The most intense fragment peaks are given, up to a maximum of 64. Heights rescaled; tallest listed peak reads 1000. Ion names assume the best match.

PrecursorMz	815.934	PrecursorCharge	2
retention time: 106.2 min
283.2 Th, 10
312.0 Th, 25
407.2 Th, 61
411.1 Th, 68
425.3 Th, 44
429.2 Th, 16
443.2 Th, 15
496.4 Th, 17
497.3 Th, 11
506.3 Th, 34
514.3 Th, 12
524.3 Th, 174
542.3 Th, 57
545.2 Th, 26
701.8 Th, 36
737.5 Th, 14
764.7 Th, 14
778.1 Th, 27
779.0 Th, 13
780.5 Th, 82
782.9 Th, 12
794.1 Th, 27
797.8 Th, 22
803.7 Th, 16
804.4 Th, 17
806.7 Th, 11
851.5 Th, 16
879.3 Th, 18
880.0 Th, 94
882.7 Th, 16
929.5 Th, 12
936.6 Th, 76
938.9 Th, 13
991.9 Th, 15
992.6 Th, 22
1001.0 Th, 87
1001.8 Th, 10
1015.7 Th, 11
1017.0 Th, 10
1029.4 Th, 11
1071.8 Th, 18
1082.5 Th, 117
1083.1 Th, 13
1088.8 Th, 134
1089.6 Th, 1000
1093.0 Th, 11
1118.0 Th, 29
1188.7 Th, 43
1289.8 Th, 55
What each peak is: 992.6: y8 | 1089.6: y9 | 1188.7: y10 | 1289.8: y11 | 542.3: b5 | 425.3: b4-H2O | 524.3: b5-H2O
Match: EVITVPFNDINAYK[+8.0142], probability 90%
Modifications: a heavy SILAC label on K14
Formula: C69[13C]6H115N15[15N]2O23
Cleavages seen: 4 of 13
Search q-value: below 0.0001
Protein: Glutamate-1-semialdehyde 2,1-aminomutase 2 (hemL2, A6QI46)
Taxon: Staphylococcus aureus

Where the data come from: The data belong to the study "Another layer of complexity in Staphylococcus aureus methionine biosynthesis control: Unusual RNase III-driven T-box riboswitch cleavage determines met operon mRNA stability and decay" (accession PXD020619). Organism of origin: Staphylococcus aureus subsp. aureus str. Newman. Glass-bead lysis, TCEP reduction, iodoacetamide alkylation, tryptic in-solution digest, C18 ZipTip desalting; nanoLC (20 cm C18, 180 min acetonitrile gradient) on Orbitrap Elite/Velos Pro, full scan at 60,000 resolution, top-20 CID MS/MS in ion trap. Enzymatic digestion was performed using trypsin. Frag. method: CID. MS2 resolution: low (0.5 m/z tolerance).